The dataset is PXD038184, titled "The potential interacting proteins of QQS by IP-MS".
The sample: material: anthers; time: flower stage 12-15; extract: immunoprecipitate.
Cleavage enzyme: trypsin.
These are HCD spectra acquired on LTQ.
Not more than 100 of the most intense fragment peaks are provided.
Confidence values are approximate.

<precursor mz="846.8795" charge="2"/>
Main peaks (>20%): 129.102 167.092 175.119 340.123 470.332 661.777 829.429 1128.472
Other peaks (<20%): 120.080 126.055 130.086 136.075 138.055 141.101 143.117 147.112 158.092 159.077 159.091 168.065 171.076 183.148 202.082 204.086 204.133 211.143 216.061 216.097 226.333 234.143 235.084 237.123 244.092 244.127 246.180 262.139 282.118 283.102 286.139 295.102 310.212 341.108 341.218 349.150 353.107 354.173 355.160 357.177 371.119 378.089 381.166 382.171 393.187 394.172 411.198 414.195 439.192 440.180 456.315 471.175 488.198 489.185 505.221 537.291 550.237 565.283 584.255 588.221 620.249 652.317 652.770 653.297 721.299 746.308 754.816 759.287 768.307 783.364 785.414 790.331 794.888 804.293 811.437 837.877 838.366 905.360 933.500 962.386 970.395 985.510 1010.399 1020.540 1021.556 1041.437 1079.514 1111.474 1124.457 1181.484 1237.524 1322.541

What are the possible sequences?
* LAWH[Carbamidomethyl]SAGTFDC[Carbamidomethyl]QSR (0.90)

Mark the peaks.
y1 175.119
y4 550.237
y8 970.395
y9 1041.437
y10 1128.472
y11 1322.541
y11++ 661.777
y12++ 754.816
y13++ 790.331
b4 565.283
b5 652.317
y1-NH3 158.092
y11-H2O++ 652.770
y12-NH3++ 746.308
a4 537.291
parent-H2O++ 837.877
parent-NH3++ 838.366
int. SAG 216.097
immonium F 120.080
immonium W 159.091

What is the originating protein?
L-ascorbate peroxidase 1, cytosolic (APX1, Q05431), residues 39 to 52.

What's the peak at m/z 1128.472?
Ion: y10. m/z: 1128.472. Corresponds to the last 10 residues (SAGTFDCQSR), charge 1+.

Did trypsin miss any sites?
None present.